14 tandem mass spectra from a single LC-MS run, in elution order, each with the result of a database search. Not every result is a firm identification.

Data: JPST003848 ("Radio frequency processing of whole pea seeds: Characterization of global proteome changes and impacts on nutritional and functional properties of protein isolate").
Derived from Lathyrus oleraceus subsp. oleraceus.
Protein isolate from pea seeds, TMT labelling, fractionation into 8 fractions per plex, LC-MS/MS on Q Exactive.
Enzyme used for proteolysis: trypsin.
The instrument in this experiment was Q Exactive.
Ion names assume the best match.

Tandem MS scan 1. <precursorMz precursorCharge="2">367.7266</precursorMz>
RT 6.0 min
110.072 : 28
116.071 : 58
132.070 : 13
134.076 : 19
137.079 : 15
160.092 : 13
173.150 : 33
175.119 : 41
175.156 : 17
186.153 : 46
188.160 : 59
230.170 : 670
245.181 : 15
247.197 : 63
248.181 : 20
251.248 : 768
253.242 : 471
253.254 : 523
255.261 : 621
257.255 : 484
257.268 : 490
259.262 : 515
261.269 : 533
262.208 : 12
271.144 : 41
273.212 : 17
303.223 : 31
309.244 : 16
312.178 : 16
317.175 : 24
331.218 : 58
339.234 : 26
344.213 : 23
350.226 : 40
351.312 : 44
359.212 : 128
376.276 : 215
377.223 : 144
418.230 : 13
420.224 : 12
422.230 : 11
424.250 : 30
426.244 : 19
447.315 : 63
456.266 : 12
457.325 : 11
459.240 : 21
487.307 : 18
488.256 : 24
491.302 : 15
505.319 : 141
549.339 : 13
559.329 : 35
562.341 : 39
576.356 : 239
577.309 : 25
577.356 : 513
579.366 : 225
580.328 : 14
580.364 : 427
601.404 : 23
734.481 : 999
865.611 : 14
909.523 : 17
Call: not identified
Measured neutral mass: 733.439 Da

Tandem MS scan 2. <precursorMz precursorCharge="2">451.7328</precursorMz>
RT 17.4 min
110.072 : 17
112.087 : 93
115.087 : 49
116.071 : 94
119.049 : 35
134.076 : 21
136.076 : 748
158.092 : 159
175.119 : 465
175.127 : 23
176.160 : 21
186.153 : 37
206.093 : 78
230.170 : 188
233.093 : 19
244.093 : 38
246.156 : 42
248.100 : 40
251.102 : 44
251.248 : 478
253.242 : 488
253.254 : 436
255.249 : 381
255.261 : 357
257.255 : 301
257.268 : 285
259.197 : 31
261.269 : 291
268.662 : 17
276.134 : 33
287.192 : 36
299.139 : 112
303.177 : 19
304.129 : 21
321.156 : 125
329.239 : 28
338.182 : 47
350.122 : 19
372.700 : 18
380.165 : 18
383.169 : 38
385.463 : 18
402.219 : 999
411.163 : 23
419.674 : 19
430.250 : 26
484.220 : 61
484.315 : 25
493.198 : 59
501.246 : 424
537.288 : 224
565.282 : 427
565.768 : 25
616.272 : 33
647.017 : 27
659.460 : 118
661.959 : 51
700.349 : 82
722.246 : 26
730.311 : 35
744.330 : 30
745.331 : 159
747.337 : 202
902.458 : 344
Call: none found
Measured neutral mass: 901.451 Da

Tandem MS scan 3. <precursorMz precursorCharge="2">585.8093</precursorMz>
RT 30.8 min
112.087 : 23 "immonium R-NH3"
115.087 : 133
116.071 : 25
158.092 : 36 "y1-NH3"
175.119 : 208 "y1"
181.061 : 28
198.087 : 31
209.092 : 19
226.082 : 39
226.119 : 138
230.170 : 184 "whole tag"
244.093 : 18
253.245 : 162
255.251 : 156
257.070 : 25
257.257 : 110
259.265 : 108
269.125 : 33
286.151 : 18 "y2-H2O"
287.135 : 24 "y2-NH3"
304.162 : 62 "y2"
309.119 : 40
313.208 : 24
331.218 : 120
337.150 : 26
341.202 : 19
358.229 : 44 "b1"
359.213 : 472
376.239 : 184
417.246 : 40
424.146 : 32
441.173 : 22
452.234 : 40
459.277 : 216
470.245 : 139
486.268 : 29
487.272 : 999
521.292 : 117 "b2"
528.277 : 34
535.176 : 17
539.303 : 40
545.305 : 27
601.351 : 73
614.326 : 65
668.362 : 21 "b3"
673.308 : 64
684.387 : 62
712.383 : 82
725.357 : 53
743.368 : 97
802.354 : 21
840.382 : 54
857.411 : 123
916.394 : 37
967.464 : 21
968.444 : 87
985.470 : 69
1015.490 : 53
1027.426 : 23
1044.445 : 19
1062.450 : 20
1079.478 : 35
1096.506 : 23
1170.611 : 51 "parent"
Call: [TMT6plex]-QYFQAER - toss-up, 45%
Measured neutral mass: 1169.604 Da

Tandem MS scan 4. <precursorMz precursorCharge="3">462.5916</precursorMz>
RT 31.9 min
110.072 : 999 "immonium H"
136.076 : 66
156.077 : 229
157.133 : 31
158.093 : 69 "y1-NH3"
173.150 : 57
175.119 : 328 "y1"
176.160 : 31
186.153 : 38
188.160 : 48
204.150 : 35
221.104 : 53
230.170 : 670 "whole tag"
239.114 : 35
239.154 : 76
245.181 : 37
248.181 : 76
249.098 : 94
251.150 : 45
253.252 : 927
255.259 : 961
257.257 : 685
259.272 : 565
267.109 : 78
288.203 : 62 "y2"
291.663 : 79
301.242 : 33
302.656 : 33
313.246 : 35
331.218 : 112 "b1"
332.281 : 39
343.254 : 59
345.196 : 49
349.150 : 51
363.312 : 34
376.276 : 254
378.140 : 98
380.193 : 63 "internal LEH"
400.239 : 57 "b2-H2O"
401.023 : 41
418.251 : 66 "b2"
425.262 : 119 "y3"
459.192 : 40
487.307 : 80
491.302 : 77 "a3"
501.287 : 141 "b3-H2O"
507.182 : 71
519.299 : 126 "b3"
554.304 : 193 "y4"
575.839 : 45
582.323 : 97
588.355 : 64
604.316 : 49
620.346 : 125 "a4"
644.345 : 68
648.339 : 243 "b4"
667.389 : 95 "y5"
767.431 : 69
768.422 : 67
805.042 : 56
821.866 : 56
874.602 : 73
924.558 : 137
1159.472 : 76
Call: [TMT6plex]-TSTEALEHIR - near certain, 99%
Molecular formula: C56[13C]4H101N16[15N]O20
Error: +1.2 ppm
Protein's organism: Pisum sativum
Measured neutral mass: 1384.753 Da

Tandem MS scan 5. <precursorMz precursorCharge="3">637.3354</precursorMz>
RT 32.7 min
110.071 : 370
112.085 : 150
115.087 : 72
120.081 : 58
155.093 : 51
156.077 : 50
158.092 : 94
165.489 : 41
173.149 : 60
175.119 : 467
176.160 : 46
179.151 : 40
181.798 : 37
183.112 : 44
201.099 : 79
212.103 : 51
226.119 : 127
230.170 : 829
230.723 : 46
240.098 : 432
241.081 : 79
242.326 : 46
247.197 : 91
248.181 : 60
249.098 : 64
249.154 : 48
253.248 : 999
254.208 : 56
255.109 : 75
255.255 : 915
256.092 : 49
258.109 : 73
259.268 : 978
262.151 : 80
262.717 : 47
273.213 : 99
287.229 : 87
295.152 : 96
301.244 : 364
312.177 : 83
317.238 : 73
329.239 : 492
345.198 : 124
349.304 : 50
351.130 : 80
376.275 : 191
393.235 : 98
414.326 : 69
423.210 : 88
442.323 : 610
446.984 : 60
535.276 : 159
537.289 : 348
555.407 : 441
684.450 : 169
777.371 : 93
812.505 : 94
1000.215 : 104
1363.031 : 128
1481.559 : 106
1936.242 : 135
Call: no reliable match
Measured neutral mass: 1908.984 Da

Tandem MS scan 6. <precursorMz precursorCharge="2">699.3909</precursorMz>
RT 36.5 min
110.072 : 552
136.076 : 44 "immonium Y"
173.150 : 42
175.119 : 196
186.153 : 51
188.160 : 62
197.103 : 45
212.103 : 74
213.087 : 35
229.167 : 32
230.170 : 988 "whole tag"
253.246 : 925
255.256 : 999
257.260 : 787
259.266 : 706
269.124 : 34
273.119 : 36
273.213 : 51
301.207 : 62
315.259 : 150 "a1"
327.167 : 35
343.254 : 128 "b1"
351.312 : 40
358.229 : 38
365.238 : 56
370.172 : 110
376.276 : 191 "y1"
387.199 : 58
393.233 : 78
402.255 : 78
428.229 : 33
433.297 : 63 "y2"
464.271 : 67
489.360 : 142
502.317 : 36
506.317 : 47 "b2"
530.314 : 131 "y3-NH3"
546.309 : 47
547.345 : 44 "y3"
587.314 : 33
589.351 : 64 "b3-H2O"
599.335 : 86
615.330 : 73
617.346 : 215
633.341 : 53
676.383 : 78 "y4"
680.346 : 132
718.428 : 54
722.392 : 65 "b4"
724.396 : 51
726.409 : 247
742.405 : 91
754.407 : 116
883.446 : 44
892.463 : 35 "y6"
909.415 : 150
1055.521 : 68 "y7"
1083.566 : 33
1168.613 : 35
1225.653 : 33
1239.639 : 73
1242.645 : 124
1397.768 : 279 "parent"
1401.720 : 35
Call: [TMT6plex]-IYTDENGK[TMT6plex] - very likely, 90%
Molecular formula: C56[13C]8H102N12[15N]2O20
Error: +4.9 ppm
Protein's organism: Pisum sativum
Measured neutral mass: 1396.767 Da

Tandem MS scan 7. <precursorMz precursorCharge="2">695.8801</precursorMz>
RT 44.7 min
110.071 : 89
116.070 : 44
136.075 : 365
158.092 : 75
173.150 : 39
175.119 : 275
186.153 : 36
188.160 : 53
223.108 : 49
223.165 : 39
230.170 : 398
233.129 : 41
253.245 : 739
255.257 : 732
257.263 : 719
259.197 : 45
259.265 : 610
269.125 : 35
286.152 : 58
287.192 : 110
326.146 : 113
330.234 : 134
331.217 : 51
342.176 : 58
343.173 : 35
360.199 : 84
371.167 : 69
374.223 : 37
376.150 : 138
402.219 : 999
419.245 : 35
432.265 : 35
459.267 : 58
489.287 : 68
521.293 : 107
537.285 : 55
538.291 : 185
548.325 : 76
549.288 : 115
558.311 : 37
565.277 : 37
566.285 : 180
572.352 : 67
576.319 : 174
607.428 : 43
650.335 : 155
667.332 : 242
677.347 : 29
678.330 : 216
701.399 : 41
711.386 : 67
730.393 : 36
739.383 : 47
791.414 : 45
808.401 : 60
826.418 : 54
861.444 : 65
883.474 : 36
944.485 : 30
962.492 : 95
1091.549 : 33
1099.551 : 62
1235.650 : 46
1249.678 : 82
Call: no confident match
Measured neutral mass: 1389.746 Da

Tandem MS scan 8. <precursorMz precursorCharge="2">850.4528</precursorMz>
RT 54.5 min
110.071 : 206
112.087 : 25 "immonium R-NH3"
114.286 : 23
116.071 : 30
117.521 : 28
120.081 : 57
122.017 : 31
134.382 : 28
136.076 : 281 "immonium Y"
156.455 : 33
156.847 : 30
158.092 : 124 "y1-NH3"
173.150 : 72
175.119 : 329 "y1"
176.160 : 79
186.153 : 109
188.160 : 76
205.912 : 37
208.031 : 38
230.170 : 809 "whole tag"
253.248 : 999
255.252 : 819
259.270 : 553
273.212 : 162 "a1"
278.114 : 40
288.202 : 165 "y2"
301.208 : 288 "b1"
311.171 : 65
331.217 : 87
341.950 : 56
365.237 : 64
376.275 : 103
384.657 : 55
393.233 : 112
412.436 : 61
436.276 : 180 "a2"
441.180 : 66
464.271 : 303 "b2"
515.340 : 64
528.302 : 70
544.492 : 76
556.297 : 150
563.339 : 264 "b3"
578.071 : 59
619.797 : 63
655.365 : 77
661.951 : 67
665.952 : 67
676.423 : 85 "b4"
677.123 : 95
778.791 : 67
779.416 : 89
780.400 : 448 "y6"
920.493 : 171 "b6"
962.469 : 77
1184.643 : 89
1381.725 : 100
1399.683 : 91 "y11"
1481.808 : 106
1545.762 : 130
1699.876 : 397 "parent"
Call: [TMT6plex]-AYVLEDSYNQLR - likely, 65%
Measured neutral mass: 1698.891 Da

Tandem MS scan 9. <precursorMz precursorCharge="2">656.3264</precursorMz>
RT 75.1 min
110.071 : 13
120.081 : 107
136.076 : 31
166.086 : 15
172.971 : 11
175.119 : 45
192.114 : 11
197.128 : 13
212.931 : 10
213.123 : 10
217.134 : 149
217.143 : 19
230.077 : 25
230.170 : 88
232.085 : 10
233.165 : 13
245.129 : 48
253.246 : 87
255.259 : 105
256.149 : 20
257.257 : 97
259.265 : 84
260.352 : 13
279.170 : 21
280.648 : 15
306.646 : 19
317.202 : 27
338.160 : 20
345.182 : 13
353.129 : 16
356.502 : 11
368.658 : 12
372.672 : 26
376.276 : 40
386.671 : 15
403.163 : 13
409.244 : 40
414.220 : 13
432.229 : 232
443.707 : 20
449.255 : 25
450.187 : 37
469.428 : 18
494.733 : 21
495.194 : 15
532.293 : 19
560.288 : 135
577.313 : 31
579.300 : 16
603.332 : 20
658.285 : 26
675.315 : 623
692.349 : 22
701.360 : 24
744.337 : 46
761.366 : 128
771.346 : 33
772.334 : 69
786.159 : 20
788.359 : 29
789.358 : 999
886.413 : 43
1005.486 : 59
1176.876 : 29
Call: no reliable match
Measured neutral mass: 1310.638 Da

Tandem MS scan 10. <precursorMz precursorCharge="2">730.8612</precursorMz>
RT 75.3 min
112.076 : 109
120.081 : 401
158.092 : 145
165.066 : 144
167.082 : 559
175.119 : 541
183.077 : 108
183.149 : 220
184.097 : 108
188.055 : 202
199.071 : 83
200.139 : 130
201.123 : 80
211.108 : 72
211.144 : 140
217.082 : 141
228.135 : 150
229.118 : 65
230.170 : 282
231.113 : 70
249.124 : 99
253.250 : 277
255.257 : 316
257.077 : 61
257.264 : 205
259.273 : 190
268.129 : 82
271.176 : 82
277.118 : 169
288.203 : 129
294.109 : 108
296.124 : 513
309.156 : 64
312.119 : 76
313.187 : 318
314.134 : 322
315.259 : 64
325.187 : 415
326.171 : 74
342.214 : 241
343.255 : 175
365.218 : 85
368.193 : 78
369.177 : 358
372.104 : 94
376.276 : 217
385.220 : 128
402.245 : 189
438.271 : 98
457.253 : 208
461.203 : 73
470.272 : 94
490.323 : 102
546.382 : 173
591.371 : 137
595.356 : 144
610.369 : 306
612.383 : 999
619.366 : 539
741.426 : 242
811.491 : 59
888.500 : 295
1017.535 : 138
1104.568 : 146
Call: no peptide assigned
Measured neutral mass: 1459.708 Da

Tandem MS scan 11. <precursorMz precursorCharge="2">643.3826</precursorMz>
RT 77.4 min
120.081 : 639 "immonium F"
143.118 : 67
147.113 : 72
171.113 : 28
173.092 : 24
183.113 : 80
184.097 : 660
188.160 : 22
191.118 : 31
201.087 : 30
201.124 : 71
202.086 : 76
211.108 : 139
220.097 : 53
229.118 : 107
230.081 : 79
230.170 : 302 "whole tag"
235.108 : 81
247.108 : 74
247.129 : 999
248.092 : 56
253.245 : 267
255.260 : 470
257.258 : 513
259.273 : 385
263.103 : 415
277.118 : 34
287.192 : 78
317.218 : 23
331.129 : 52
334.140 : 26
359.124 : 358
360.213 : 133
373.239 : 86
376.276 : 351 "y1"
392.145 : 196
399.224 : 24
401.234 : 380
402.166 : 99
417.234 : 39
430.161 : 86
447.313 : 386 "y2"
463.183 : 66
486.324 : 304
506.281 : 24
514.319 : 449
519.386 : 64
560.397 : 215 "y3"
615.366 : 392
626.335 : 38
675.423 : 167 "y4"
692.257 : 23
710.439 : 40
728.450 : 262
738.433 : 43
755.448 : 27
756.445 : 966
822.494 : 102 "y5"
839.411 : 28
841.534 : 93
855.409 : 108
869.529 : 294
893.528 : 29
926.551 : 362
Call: [TMT6plex]-FSFDIAK[TMT6plex] - likely, 75%
Measured neutral mass: 1284.751 Da

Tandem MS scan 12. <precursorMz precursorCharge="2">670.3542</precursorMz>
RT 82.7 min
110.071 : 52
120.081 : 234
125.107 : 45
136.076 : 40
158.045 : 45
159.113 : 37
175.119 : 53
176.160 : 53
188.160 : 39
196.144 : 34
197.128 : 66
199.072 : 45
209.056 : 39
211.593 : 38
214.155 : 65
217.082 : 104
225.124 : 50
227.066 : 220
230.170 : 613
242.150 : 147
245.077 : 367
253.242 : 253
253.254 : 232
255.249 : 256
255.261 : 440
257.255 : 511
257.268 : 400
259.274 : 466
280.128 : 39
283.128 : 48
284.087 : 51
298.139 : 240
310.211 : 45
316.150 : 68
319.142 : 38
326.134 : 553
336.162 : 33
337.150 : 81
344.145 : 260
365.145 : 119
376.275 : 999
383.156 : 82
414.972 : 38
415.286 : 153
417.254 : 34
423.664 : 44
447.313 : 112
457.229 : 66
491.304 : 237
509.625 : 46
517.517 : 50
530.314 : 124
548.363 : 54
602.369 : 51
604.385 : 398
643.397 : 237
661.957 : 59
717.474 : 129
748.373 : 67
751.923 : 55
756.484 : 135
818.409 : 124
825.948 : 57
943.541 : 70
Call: no confident match
Measured neutral mass: 1338.694 Da

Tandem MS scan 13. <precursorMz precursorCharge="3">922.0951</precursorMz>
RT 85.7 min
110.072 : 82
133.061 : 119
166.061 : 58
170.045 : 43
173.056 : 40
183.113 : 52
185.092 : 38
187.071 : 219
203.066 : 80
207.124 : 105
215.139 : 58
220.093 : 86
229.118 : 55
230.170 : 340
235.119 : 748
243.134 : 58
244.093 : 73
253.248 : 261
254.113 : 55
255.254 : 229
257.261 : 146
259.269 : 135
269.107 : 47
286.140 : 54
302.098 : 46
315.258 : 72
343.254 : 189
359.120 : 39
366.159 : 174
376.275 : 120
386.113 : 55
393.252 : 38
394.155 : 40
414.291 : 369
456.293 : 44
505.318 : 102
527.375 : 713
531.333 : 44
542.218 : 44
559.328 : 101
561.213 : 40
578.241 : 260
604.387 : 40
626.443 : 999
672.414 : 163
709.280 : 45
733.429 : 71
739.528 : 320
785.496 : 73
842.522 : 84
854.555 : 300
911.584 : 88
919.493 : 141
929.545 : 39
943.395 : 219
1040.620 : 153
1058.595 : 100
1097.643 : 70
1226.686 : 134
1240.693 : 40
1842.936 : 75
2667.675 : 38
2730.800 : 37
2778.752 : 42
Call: no peptide assigned
Measured neutral mass: 2763.263 Da

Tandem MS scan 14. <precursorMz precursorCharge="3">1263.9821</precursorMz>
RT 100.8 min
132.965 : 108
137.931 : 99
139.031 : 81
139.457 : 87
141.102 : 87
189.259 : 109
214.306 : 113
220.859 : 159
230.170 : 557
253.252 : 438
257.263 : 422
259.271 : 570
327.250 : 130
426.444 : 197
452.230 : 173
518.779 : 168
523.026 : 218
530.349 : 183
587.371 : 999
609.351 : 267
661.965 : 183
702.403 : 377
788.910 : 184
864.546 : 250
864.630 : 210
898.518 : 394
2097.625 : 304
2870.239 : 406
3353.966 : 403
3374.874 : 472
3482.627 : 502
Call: none found
Measured neutral mass: 3788.924 Da